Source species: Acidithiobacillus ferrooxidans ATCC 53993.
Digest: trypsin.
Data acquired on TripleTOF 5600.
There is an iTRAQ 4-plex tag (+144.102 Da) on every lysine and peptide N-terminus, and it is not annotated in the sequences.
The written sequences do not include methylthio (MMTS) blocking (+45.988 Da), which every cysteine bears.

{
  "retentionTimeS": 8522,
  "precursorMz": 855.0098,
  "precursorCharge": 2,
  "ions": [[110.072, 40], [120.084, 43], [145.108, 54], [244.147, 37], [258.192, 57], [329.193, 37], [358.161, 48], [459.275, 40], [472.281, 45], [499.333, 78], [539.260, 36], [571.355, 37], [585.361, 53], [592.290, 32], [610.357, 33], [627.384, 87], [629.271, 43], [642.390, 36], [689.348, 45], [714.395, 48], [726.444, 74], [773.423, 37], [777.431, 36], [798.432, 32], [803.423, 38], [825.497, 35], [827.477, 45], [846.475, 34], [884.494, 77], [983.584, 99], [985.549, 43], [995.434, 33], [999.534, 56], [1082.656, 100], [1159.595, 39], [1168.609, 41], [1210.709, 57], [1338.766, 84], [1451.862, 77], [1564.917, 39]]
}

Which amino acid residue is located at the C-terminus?
R (arginine).

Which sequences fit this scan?
#1 LIQQVVGIEIPISR (confidence 0.99)

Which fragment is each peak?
[(145.108, "tag ion"), (258.192, "b1"), (472.281, "y4"), (499.333, "b3"), (585.361, "y5"), (610.357, "b4-NH3"), (627.384, "b4"), (726.444, "y13²⁺"), (983.584, "y9"), (1082.656, "y10"), (1210.709, "y11"), (1338.766, "y12"), (1451.862, "y13")]

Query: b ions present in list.
b1, b3 and b4.

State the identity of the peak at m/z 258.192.
The signal at m/z 258.192 is annotated b1: the first residue (L), charge 1+.

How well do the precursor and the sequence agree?
The computed m/z is 855.0257; the error is therefore -18.6 ppm.

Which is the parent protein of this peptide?
FMN-binding negative transcriptional regulator (DN052_15745, A0A2W1K0H3), residues 155 to 168; the same sequence is also encoded elsewhere (other genes: 2).